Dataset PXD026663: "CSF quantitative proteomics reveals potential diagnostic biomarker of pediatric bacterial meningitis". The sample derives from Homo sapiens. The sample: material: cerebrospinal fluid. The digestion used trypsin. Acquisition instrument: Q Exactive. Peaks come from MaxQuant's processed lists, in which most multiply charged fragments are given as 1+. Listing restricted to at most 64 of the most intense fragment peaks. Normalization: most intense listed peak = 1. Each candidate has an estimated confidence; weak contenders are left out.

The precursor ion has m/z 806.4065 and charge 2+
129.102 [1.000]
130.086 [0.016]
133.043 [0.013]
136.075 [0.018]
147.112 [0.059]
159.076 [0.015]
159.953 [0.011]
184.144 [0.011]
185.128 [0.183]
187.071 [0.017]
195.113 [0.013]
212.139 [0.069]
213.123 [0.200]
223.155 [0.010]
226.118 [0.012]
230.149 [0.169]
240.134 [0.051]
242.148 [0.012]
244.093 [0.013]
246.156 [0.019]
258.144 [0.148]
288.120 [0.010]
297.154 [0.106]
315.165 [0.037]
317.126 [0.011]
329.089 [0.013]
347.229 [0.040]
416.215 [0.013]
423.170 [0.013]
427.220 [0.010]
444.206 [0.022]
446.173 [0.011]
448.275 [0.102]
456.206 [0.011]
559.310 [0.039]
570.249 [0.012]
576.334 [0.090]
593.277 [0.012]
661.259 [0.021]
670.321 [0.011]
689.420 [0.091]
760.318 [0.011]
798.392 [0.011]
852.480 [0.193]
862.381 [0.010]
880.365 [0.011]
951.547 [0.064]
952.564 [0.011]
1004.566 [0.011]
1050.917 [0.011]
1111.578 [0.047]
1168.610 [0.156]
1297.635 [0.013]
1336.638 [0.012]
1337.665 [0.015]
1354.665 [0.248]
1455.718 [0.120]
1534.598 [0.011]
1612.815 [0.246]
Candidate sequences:
1) [Carbamidomethyl]-VTGEGC[Carbamidomethyl]VYLQTSLK (80%)
2) anything else (20%)
Observed mass: 1610.798 Da
Peaks accounted for:
129.102 [1.000] a_1
130.086 [0.016] y_1-17
133.043 [0.013] immonium C(cam)
136.075 [0.018] immonium Y
147.112 [0.059] y_1
159.076 [0.015] int. TG
159.953 [0.011] n/a
184.144 [0.011] n/a
185.128 [0.183] n/a
187.071 [0.017] int. GE
195.113 [0.013] n/a
212.139 [0.069] n/a
213.123 [0.200] n/a
223.155 [0.010] n/a
226.118 [0.012] n/a
230.149 [0.169] a_2
240.134 [0.051] b_2-18
242.148 [0.012] int. LQ
244.093 [0.013] int. GEG
246.156 [0.019] n/a
258.144 [0.148] b_2
288.120 [0.010] int. TGE
297.154 [0.106] b_3-18
315.165 [0.037] b_3
317.126 [0.011] int. GC[Carbamidomethyl]V
329.089 [0.013] n/a
347.229 [0.040] y_3
416.215 [0.013] a_4
423.170 [0.013] int. C[Carbamidomethyl]VY
427.220 [0.010] n/a
444.206 [0.022] b_4
446.173 [0.011] int. EGC[Carbamidomethyl]V
448.275 [0.102] y_4
456.206 [0.011] n/a
559.310 [0.039] y_5-17
570.249 [0.012] n/a
576.334 [0.090] y_5
593.277 [0.012] n/a
661.259 [0.021] b_6
670.321 [0.011] n/a
689.420 [0.091] y_6
760.318 [0.011] n/a
798.392 [0.011] n/a
852.480 [0.193] y_7
862.381 [0.010] n/a
880.365 [0.011] n/a
951.547 [0.064] y_8
952.564 [0.011] n/a
1004.566 [0.011] n/a
1050.917 [0.011] n/a
1111.578 [0.047] y_9
1168.610 [0.156] y_10
1297.635 [0.013] y_11
1336.638 [0.012] n/a
1337.665 [0.015] n/a
1354.665 [0.248] y_12
1455.718 [0.120] y_13
1534.598 [0.011] n/a
1612.815 [0.246] n/a